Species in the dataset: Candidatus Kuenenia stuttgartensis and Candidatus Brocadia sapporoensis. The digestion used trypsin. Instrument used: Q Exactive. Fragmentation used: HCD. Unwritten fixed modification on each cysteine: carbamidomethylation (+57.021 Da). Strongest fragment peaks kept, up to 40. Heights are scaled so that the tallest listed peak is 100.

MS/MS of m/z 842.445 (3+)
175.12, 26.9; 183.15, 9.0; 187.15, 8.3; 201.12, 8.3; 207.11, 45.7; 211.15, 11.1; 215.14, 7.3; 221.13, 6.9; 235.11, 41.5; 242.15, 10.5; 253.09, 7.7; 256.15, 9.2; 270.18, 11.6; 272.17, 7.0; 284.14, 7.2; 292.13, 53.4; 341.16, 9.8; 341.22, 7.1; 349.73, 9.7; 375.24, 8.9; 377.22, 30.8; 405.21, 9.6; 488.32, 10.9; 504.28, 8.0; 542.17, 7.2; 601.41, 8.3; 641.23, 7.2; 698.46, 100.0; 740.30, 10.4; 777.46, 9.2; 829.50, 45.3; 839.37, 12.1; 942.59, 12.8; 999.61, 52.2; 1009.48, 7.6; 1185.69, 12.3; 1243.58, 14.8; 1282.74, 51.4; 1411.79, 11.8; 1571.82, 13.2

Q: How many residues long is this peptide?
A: It has 22 residues.

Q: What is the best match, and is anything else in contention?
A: YAGIVVVDHCEPWGIMPLLTVR 99%

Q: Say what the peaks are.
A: 175.12 [y1] | 183.15 [internal-PL-CO] | 187.15 [internal-LT-CO] | 201.12 [internal-TV] | 207.11 [a2] | 211.15 [internal-PL] | 215.14 [internal-LT] | 235.11 [b2] | 242.15 [internal-AGI] | 253.09 [internal-DH] | 256.15 [internal-PW-CO] | 270.18 [internal-GIV] | 284.14 [internal-PW] | 292.13 [b3] | 341.16 [internal-PWG] | 341.22 [y6-NH3^2] | 349.73 [y6^2] | 375.24 [y3] | 377.22 [a4] | 405.21 [b4] | 488.32 [y4] | 504.28 [b5] | 542.17 [internal-DHCE] | 601.41 [y5] | 698.46 [y6] | 829.50 [y7] | 942.59 [y8] | 999.61 [y9] | 1185.69 [y10] | 1243.58 [b11] | 1282.74 [y11] | 1411.79 [y12] | 1571.82 [y13]

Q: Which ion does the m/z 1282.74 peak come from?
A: The m/z 1282.74 peak is y11, meaning the last 11 residues (PWGIMPLLTVR), charge 1+.

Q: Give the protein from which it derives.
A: Corrinoid/iron-sulfur protein large subunit (acsC_1, A0A2C9CDH8, Kuenenia stuttgartiensis), residues 287 to 308; number of other genes with the same peptide: 1.

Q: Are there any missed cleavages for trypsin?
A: There are none.